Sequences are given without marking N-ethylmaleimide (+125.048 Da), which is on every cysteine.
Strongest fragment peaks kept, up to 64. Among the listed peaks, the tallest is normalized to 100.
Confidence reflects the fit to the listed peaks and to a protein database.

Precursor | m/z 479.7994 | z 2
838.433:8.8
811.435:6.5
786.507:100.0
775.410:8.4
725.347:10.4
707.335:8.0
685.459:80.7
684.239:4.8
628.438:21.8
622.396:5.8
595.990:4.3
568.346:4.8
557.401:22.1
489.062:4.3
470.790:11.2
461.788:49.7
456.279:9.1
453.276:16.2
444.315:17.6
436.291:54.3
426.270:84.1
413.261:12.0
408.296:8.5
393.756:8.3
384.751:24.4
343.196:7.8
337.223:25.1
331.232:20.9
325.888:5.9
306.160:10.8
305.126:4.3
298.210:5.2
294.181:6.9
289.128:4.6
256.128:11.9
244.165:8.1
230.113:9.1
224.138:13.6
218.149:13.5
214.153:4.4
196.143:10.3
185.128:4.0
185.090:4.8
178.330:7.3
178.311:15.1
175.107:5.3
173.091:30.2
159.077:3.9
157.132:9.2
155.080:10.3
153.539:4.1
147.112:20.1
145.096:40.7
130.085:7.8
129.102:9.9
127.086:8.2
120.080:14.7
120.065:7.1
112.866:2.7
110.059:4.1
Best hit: ATTGALLLAK (confidence 99%)
Modified residues: none
Elemental formula: C43H79N11O13
Intensity explained: 51%
Precursor neutral mass: 957.584 Da
Labelled peaks: 147.112 (y1), 218.149 (y2), 331.232 (y3), 444.315 (y4), 557.401 (y5), 628.438 (y6), 685.459 (y7), 786.507 (y8), 393.756 (y8^2), 173.091 (b2), 129.102 (y1-18), 130.085 (y1-17), 384.751 (y8-18^2), 155.080 (b2-18), 256.128 (b3-18), 145.096 (a2), 470.790 (precursor-18^2), 157.132 (internal AL-28), 159.077 (internal TG), 185.128 (internal AL), 230.113 (internal TGA), 298.210 (internal ALL), 343.196 (internal TGAL)

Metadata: Organisms in this study: Yarrowia lipolytica and Rhodotorula toruloides. Conditions of this sample: strain: IFO0880; material: cells; method: label-free data-dependent acquisition, Orbitrap Fusion Lumos. The digestion used trypsin. The data were collected using HCD fragmentation.